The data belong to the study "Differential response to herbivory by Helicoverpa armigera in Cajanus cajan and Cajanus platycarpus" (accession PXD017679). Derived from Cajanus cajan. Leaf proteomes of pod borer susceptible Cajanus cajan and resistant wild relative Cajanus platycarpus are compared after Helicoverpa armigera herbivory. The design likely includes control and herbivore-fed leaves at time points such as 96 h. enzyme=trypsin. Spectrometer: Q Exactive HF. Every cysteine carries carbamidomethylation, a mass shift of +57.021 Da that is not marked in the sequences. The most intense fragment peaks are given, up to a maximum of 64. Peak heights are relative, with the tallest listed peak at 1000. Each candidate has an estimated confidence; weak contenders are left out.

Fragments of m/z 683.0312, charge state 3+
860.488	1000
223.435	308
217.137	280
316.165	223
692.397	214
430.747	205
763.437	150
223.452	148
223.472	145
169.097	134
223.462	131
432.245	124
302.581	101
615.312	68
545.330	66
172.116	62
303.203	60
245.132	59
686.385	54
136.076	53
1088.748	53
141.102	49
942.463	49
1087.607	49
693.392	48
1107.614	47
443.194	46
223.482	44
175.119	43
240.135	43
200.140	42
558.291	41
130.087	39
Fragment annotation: 130.087 y1-NH3, 141.102 internal-PA-CO, 169.097 internal-PA, 217.137 a2, 245.132 b2, 303.203 y3, 316.165 internal-PAF, 430.747 y8(2+), 432.245 y4, 443.194 b4-H2O, 545.330 y5, 558.291 internal-PAFIE, 615.312 internal-PAFIEG, 692.397 y6, 763.437 y7, 860.488 y8, 942.463 b9-H2O, 1087.607 y10
Rank 1: MLSEIGTVENIPAFIEGVK (0.90)
Modifications: none
Formula: C92H151N21O29S
Monoisotopic mass: 2046.0707 Da
Precursor mass error: +0.5 ppm
Explained intensity: 68%
Bond coverage: 8 of 18
Order taken from the database: M1-L2, S3-E9, N10-I11, G17-K19